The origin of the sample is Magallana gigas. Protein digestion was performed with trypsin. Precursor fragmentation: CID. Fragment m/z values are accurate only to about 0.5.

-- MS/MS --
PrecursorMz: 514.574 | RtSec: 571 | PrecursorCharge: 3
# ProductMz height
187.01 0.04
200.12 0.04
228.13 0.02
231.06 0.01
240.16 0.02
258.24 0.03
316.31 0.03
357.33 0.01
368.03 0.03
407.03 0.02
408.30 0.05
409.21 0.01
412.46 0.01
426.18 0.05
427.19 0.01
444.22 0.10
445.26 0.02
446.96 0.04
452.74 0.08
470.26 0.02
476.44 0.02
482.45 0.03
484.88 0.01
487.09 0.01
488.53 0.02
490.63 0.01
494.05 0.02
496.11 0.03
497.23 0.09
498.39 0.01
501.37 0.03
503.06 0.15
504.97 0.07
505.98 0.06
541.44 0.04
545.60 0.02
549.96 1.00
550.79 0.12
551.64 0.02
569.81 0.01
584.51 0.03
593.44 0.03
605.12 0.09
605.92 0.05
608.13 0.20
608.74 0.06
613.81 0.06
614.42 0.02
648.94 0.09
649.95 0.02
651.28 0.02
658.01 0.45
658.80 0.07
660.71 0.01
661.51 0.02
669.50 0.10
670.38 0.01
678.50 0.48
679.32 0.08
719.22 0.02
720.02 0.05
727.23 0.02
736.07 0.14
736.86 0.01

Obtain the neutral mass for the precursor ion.
1540.700 Da, found by subtracting 1.00728 from the m/z and multiplying the difference by 3.

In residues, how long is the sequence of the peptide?
The peptide has 13 residues.

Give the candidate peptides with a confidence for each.
ADEQPPKENEEQK
Estimated confidence: firm

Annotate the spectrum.
549.96 is y9^2 | 678.50 is y11^2 | 736.07 is y12^2 | 444.22 is b4 | 669.50 is y11-H2O^2 | 605.12 is y10-H2O^2 or y10-NH3^2 | 452.74 is y7^2 or y11^3 | 613.81 is y10^2 | 426.18 is b4-H2O | 187.01 is b2 | 316.31 is b3 | 501.37 is y8^2 | 445.26 is b4 13C | 427.19 is b4-H2O 13C

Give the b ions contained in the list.
b2, b3 and b4.

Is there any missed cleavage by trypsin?
1, after K7.

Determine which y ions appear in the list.
y8, y9, y10, y11 and y12.